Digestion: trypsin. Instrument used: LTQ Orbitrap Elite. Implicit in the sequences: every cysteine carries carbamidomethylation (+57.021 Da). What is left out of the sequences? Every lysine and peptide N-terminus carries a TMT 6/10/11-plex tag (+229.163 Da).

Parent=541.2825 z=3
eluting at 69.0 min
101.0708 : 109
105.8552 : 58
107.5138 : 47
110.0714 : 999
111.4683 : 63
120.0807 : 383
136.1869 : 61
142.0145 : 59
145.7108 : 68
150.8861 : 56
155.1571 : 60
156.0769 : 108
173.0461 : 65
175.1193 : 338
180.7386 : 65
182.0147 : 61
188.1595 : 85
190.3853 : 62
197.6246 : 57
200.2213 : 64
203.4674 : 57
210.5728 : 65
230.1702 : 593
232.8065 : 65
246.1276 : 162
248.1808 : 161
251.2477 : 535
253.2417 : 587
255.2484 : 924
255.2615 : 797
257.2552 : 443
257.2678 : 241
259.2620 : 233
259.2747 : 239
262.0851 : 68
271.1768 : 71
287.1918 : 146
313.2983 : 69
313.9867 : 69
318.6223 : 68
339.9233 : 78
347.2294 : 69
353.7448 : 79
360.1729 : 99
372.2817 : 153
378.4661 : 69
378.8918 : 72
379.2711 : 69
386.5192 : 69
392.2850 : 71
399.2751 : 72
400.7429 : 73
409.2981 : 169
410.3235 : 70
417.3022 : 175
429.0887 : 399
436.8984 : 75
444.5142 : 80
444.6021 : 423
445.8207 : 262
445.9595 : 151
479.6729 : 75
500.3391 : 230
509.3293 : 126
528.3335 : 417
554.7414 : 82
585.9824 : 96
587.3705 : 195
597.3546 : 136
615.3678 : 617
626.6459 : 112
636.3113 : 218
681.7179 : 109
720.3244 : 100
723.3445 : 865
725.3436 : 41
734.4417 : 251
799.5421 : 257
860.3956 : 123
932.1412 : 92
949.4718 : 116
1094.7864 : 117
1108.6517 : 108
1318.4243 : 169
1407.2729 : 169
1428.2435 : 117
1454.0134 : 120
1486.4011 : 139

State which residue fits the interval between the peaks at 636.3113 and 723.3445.
The gap is 87.0332, which matches serine (S), residue mass 87.0320.

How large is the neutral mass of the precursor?
Computed: 1620.826 Da. Method: (m/z − 1.00728) × 3.

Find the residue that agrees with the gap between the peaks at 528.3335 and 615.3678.
Between the peaks lies a gap of 87.0343, matching serine (S), for which the residue mass is 87.0320.

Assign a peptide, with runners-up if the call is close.
GLQSFHSSTCIR
Match confidence: 99%

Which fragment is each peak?
101.0708 Imm-Q
110.0714 Imm-H
120.0807 Imm-F
175.1193 y1
230.1702 cleaved tag
271.1768 y2-NH3
287.1918 b1
372.2817 a2
500.3391 a3
528.3335 b3
587.3705 a4
597.3546 b4-H2O
615.3678 b4
636.3113 y5
723.3445 y6
860.3956 y7

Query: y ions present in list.
y1, y5, y6 and y7.

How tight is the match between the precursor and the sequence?
m/z calculated: 541.2821. Resulting error: +0.7 ppm.

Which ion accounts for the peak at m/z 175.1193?
m/z 175.1193 is assigned as y1, that is, the last residue (R), charge 1+.